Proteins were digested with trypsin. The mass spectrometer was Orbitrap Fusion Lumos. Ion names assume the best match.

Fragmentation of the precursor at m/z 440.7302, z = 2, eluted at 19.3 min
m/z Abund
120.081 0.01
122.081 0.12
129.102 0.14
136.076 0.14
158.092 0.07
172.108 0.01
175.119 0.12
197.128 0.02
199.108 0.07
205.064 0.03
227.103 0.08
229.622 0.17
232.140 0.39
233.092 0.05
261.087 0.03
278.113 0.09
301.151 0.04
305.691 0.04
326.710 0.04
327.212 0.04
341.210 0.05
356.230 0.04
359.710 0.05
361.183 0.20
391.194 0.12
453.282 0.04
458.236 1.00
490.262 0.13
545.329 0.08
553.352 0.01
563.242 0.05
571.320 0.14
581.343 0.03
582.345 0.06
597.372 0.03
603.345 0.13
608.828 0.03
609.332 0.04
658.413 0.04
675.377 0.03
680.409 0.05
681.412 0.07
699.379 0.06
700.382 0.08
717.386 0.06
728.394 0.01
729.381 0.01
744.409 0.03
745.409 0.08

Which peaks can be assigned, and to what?
175.12 -> y1, 603.35 -> y5, 717.39 -> y6, 278.11 -> b2, 391.19 -> b3, 490.26 -> b4, 158.09 -> y1-NH3, 699.38 -> y6-H2O, 261.09 -> b2-NH3, 136.08 -> Imm-Y

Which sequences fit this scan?
  YNIVSER 98%

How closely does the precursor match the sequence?
The mass error is +0.9 ppm, as the calculated m/z is 440.7298.